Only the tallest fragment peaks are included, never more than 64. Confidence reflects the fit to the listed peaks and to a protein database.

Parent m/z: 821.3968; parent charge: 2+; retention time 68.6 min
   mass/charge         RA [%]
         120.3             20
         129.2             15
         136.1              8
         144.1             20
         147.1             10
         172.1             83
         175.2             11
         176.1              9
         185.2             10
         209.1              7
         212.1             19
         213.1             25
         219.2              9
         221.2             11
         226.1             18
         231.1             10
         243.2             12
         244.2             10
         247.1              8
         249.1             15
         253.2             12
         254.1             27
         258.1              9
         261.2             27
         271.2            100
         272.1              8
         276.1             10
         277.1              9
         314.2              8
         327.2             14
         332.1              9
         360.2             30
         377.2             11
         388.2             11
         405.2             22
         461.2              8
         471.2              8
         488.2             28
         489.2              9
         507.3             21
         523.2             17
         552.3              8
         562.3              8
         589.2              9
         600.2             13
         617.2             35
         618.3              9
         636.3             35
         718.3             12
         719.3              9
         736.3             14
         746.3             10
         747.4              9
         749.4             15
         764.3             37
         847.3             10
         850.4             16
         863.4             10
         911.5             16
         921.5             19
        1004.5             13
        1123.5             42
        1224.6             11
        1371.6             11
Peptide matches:
  NGVFTPDFQEFVNK (99%)
Mods: none
Chemical formula: C76H108N18O23
Monoisotopic mass: 1640.7835 Da
Explained intensity: 48%
Species: Homo sapiens
Cleavage: one end was not made by the enzyme
Order not shown by the fragments: N1-G2, P6-D7
Ion assignments: y1-H2O at 129.2, a2 at 144.1, y1 at 147.1, b2 at 172.1, a3 or y2-H2O at 243.2, b3-H2O at 253.2, b3-NH3 at 254.1, y2 at 261.2, b3 at 271.2, y3 at 360.2, y4 at 507.3, y9++ at 562.3, y5 at 636.3, y6 at 764.3, a8 at 850.4, y7 at 911.5, y9 at 1123.5, y10 at 1224.6, y11 at 1371.6

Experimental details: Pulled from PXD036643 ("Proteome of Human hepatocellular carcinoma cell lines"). The specimen is from Homo sapiens. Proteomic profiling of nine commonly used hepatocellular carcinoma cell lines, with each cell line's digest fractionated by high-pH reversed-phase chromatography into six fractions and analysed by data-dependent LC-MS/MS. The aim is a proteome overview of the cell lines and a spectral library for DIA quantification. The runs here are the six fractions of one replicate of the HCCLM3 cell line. Cells lysed in T-PER with sonication, FASP trypsin digestion, high-pH reversed-phase tip fractionation into six fractions; nanoLC C18 80-min gradient on Orbitrap Fusion Lumos, DDA with HCD and ion-trap MS2. The sample: run type: fraction series; strain: HCCLM3; material: cultured cells; health: hepatocellular carcinoma; medium: DMEM with 10% fetal bovine serum; extract: whole-cell lysate tryptic peptides, high-pH reversed-phase fractionated; fraction: 5. The peptides come from proteins digested with trypsin. For these spectra the fragmentation method was HCD. Fragments were measured at unit resolution, so match them within 0.5 m/z.